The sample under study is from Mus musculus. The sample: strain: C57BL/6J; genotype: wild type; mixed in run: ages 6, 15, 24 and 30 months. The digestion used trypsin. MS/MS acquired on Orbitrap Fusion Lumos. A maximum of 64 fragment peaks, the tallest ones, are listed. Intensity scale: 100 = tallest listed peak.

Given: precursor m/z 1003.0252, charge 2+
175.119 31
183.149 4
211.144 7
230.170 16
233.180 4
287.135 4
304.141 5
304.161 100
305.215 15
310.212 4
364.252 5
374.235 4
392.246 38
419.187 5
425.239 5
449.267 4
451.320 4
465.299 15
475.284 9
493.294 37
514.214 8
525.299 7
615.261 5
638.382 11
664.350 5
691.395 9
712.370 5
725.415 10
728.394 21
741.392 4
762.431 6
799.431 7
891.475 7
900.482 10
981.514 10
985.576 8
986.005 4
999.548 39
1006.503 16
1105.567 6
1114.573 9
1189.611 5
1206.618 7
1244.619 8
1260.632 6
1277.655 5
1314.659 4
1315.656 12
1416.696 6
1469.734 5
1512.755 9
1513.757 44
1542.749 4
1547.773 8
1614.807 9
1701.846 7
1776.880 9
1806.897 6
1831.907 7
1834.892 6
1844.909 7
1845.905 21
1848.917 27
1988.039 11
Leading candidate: (+304.21)-STPTAEDVTAPLVDER
Est. probability: 0.99
Elemental formula: C79[13C]7H142N20[15N]2O32; Error: +1.1 ppm; Matched intensity: 59%; Cleavages seen: 12 of 15; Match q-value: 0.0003; Observed mass: 2004.036 Da; Order not fixed by the main ion series: P3-T4, P11-V13
Explained peaks: 175.119 -> y1, 304.161 -> y2, 419.187 -> y3, 728.394 -> y6, 799.431 -> y7, 900.482 -> y8, 999.548 -> y9, 1114.573 -> y10, 1314.659 -> y12, 1512.755 -> y14, 392.246 -> b1, 493.294 -> b2, 691.395 -> b4, 762.431 -> b5, 891.475 -> b6, 1006.503 -> b7, 1105.567 -> b8, 1206.618 -> b9, 1277.655 -> b10, 287.135 -> y2-NH3, 475.284 -> b2-H2O, 364.252 -> a1, 465.299 -> a2, 183.149 -> PL-CO internal, 211.144 -> PL internal, 310.212 -> PLV internal, 425.239 -> PLVD internal, 514.214 -> PTAED internal, 305.215 -> intact tag